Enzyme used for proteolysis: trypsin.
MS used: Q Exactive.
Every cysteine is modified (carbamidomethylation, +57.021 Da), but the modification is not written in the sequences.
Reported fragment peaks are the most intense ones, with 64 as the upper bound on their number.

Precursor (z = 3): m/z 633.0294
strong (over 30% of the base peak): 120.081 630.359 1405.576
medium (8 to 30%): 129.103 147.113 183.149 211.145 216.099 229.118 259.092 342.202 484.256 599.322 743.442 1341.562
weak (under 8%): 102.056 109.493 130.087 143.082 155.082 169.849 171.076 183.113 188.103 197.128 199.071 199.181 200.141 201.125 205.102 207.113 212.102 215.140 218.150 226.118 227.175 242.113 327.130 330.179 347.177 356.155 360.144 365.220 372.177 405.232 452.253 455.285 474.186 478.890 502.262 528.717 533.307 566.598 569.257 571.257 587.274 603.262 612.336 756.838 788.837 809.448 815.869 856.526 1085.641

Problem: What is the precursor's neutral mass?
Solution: M = (m/z − 1.00728) × 3 = 1896.066 Da.

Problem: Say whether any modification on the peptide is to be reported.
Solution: Negative.

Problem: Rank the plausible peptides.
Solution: NTEEILLDLLLPGSNKK
Estimated confidence: firm
Alternatives: none

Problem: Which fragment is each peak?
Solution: immonium E 102.056 | y1-18 129.103 | y1-17 130.087 | y1 147.113 | a2 188.103 | b2-17 199.071 | b2 216.099 | int PGS 242.113 | b3-18 327.130 | int SNK 330.179 | int LLD 342.202 | int PGSN 356.155 | int TEE 360.144 | int EEI 372.177 | int ILLD 455.285 | b4 474.186 | int PGSNK 484.256 | y5 533.307 | b5-18 569.257 | b5 587.274 | y6 630.359 | y7 743.442 | y8 856.526

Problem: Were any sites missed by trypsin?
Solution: 1 (after K16).

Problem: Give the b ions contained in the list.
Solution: b2, b4 and b5.

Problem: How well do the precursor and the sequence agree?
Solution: Theoretical m/z 633.0262; mass error +5.0 ppm.